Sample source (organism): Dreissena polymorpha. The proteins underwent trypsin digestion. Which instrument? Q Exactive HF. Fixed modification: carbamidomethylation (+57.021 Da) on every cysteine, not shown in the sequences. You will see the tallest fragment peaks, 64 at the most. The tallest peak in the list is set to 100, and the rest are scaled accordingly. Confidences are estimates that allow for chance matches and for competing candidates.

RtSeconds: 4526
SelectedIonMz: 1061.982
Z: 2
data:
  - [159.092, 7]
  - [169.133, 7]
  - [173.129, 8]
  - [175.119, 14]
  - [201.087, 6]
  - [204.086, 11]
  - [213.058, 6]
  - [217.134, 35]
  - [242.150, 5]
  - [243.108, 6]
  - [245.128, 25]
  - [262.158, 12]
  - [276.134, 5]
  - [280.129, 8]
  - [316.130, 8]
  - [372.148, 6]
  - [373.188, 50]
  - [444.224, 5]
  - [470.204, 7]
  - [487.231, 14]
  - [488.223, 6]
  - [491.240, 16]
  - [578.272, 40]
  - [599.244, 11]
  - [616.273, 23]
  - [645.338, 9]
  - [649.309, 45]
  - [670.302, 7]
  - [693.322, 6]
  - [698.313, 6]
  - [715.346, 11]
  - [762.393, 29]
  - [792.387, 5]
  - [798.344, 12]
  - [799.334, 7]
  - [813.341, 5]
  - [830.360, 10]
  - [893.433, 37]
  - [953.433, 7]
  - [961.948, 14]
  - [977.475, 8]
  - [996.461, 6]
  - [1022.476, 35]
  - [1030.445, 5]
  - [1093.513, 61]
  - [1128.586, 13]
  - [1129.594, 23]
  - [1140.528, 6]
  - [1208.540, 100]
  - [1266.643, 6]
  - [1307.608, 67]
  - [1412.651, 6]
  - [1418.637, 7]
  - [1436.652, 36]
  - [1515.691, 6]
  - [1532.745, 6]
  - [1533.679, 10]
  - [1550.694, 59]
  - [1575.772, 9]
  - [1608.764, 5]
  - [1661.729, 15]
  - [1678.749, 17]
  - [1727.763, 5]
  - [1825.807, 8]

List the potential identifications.
EAPFQNEVDAEMLASGCVR
Match probability: 0.99

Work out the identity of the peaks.
mz,ion
175.12,y1
491.24,y4
578.27,y5
649.31,y6
762.39,y7
893.43,y8
1022.48,y9
1093.51,y10
1208.54,y11
1307.61,y12
1436.65,y13
1550.69,y14
1678.75,y15
1825.81,y16
961.95,y17²⁺
201.09,b2
1030.45,b9
1418.64,y13-H2O
1533.68,y14-NH3
1661.73,y15-NH3
953.43,y17-NH3²⁺
280.13,b3-H2O
798.34,b7-H2O
217.13,internal PF-CO
243.11,internal QN
245.13,internal PF
276.13,internal FQ
373.19,internal PFQ
444.22,internal APFQ
487.23,internal PFQN
616.27,internal PFQNE
715.35,internal PFQNEV

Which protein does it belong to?
Aminopeptidase (DPMN_193970, A0A9D3Y1E4), residues 847 to 865.

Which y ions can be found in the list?
y1, y4, y5, y6, y7, y8, y9, y10, y11, y12, y13, y14, y15, y16 and y17.